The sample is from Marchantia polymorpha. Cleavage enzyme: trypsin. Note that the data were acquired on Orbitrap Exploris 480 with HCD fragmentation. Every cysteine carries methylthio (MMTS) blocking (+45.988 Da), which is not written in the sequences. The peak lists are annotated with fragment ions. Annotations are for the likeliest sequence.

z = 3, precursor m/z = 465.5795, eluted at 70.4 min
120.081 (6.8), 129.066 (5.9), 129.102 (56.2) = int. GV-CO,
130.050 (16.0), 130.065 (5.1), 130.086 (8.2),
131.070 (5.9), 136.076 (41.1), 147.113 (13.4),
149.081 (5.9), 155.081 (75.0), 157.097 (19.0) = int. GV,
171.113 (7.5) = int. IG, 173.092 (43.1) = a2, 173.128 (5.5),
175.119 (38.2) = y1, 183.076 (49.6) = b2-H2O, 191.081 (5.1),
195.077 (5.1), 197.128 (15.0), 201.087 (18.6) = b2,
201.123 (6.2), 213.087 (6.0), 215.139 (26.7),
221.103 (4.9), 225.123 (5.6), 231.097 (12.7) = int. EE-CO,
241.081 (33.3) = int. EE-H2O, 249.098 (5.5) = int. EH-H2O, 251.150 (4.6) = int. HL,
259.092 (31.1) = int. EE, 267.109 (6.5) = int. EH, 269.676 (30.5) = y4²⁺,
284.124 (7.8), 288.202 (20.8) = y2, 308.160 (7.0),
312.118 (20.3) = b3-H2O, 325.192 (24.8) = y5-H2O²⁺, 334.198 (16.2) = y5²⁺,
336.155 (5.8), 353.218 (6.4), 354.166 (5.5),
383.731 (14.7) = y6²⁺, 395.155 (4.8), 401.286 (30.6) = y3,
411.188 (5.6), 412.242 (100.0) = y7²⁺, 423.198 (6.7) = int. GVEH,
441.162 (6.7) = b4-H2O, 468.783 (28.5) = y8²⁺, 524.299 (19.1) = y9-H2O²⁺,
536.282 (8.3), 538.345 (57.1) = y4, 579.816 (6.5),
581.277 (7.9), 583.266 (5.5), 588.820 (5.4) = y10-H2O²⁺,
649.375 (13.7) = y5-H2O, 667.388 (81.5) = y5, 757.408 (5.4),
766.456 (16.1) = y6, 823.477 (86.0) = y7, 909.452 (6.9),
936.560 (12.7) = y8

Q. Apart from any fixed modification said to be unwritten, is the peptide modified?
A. None to report.

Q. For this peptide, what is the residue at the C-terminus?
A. Arginine, i.e. R.

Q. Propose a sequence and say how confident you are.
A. EAEEIGVEHLLR
Confidence: 99%
Other possibilities: none

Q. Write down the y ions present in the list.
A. y1, y2, y3, y4, y5, y6, y7 and y8.

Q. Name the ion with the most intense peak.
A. m/z 412.242 represents y7²⁺, namely the last 7 residues (GVEHLLR), charge 2+.